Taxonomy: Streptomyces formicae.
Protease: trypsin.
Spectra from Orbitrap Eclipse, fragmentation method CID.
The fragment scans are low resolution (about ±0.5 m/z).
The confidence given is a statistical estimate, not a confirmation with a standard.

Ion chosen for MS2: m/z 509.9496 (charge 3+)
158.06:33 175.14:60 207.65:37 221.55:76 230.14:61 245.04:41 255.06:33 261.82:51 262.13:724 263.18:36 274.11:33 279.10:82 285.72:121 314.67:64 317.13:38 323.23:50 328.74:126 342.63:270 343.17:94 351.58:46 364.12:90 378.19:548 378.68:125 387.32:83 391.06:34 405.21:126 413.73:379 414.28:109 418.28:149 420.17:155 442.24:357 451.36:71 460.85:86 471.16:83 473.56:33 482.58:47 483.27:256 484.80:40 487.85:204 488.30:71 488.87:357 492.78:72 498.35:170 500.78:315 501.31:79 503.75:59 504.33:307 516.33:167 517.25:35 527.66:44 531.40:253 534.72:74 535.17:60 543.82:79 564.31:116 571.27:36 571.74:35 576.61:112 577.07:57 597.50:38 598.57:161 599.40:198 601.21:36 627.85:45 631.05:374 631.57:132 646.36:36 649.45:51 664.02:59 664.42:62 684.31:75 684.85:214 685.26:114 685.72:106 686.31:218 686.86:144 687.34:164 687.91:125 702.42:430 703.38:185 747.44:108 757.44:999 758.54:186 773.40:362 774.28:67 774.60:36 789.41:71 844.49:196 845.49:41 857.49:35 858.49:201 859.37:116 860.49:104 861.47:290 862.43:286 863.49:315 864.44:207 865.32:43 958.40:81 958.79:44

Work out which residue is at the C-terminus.
Arginine, symbol R.

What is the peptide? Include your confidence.
(+304.21)-HQNAAWELVR
Certainty: firm, 99%

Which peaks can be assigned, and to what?
m/z 175.14: y1+
m/z 274.11: y2+
m/z 285.72: b2++
m/z 342.63: b3++ or y5-H2O++
m/z 378.19: b4++ or y6-H2O++
m/z 387.32: y3+ or y6++
m/z 413.73: b5++
m/z 442.24: b1+
m/z 504.33: prec-H2O+++
m/z 516.33: y4+
m/z 517.25: y4+ isotope
m/z 543.82: y9++
m/z 571.27: b7++
m/z 627.85: b8++
m/z 702.42: y5+
m/z 703.38: y5+ isotope
m/z 773.40: y6+
m/z 774.28: y6+ isotope
m/z 844.49: y7+
m/z 845.49: y7+ isotope
m/z 958.40: y8+